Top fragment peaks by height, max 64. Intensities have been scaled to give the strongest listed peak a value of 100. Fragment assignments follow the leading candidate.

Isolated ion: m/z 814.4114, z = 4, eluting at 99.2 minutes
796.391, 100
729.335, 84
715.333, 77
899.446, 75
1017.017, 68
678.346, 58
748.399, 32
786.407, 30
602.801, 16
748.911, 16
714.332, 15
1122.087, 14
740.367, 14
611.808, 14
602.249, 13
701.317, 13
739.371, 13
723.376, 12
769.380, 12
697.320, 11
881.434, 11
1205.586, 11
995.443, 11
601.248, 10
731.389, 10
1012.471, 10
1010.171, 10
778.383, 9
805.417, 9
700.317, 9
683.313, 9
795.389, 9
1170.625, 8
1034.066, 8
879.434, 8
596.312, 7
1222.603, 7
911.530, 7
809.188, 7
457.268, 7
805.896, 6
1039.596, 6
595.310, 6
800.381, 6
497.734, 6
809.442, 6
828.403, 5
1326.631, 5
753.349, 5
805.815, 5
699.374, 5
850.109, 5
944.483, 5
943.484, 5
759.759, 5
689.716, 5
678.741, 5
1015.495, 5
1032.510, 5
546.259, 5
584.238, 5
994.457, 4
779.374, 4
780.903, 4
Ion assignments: 740.367: y12 2+, 1017.017: y17 2+, 678.346: y17 3+, 1122.087: y19 2+ +PL, 748.399: y19 3+, 796.391: b7, 1012.471: b9 +SE, 1222.603: b11 +PL, 611.808: b11 2+, 778.383: b7-H2O, 779.374: b7-NH3, 994.457: b9-H2O, 995.443: b9-NH3, 497.734: b9-H2O 2+, 546.259: b10-H2O 2+, 1205.586: b11-NH3, 602.801: b11-H2O 2+, 879.434: b16-H2O 2+
Candidate: QVAREPDSEPLPEVLDPEIEDMIRSVKY (prob. 60%); or another sequence or form (prob. 40%)
Neutral mass: 3253.616 Da

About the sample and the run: Source organism: Chlamydomonas reinhardtii. Co-fractionation and crosslinking mass spectrometry to discover conserved protein complexes in Chlamydomonas reinhardtii. A native cell extract was separated by size exclusion chromatography. Each fraction was crosslinked with DSSO and digested with trypsin or chymotrypsin, and each digest was run twice. Recorded for this sample: run type: fraction series; strain: UTEX 90; material: whole-cell native extract; treatment: DSSO crosslinking (0.5 mM, 1 hour); extract: size exclusion chromatography fraction of native extract; fraction: SEC fraction 15. The peptides come from proteins digested with chymotrypsin. Note that the data were acquired on Orbitrap Fusion Lumos with CID fragmentation.